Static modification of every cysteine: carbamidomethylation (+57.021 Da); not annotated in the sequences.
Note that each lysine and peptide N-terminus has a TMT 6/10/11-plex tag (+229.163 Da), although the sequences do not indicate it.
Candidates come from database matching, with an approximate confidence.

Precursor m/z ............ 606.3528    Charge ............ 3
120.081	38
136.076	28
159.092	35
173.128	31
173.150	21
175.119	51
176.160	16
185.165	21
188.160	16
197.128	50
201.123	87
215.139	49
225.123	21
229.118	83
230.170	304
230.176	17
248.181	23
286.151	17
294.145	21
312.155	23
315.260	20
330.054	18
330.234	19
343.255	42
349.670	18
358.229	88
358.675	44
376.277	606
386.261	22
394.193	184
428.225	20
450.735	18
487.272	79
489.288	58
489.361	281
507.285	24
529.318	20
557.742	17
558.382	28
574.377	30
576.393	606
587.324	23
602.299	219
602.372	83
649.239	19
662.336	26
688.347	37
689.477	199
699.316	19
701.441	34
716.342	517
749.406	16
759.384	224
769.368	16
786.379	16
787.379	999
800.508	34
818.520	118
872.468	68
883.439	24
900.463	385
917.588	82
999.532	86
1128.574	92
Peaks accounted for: IS-CO internal (173.128), IS internal (201.123), VE internal (229.118), tag ion (230.170), a1 (330.234), b1 (358.229), y1 (376.277), b2 (487.272), y2 (489.361), y3-H2O (558.382), y3 (576.393), b3 (602.299), a4 (688.347), y4 (689.477), b4-NH3 (699.316), b4 (716.342), a5 (759.384), b5-H2O (769.368), b5 (787.379), y5-H2O (800.508), y5 (818.520), a6 (872.468), b6-NH3 (883.439), b6 (900.463), y6 (917.588), b7 (999.532), b8 (1128.574)
Proposed sequence: QEDNAIVEISLK
Reliability: 99%
Modifications: only the fixed ones; Formula: C74[13C]8H139N17[15N]2O26; Error: +1.0 ppm; Share of listed intensity explained: 82%; Bond coverage: 11 of 11; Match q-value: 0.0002; Protein: Tetratricopeptide repeat protein 19, mitochondrial (Ttc19, D4A6D7); Residues: 164-175; Taxon: Rattus norvegicus; Neutral mass: 1816.037 Da

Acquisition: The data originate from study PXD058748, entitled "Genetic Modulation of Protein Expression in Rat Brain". Taxon: Rattus norvegicus. Conditions of this sample: material: whole brain. Proteolysis was carried out with trypsin. MS instrument: Orbitrap Fusion | fragmentation: HCD.